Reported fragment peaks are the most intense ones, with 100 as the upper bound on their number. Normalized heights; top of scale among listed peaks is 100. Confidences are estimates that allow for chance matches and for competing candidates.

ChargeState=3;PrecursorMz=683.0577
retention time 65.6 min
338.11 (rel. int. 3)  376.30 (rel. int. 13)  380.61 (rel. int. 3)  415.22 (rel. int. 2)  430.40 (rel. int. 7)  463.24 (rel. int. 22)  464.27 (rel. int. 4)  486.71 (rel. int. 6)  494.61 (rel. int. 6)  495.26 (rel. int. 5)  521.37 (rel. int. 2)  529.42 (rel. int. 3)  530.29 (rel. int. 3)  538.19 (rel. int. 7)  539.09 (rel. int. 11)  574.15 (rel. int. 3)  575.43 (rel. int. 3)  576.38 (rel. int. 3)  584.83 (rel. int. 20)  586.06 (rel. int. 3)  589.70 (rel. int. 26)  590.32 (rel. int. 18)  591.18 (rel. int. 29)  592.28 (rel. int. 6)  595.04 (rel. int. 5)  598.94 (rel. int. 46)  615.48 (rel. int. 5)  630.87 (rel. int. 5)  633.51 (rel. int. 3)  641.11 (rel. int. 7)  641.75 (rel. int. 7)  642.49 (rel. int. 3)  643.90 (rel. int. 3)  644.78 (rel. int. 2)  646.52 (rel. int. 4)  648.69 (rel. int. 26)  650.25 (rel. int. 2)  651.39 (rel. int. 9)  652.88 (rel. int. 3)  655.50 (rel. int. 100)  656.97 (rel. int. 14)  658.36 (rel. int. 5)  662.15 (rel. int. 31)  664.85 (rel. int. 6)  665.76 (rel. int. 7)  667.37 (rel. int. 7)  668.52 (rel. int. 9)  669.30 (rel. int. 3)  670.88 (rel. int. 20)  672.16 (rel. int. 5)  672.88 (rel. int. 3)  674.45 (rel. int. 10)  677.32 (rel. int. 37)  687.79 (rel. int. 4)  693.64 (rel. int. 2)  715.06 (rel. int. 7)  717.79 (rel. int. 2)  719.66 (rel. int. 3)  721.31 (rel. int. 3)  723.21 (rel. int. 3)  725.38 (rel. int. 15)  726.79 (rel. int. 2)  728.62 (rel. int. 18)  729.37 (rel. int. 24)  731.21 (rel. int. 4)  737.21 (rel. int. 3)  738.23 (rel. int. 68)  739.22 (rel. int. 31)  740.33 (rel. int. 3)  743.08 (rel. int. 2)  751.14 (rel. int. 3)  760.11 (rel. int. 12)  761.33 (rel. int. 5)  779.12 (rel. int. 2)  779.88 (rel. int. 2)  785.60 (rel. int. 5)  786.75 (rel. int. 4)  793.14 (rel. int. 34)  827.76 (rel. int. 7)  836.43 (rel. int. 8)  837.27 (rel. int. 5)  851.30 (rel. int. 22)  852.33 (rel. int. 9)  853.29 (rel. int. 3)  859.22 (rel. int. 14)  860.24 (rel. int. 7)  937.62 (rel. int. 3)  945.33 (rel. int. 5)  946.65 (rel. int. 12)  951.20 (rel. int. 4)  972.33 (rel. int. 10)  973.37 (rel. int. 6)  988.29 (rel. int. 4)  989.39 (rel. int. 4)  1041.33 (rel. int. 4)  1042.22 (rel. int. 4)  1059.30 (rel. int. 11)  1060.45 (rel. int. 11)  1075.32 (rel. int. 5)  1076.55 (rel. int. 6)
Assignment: [+229.1629]-TSENVVISHLFQSK[+229.1629] [secure]
Calculated mass: 2046.1515 Da | Precursor mass error: -0.1 ppm | Matched intensity: 49% | Precursor neutral mass: 2046.151 Da
Fragment matches: y1+ 376.30 | y2+ 463.24 | y2+ 13C 464.27 | b9-H2O++ 589.70 | y3+ 591.18 | y3+ 13C 592.28 | b9++ 598.94 | b10++ 655.50 | b11++ 728.62 | y4+ 738.23 | y4+ 13C 739.22 | b5+ 760.11 | b12++ 793.14 | b13++ 836.43 | y5+ 851.30 | y5+ 13C 852.33 | b6+ 859.22 | b6+ 13C 860.24 | b7+ 972.33 | b7+ 13C 973.37 | b8+ 1059.30

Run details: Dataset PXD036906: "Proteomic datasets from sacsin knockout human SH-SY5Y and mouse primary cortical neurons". Organism: Mus musculus. Digestion protease: trypsin. Fragmentation method: CID. The fragment scans are low resolution (about ±0.5 m/z).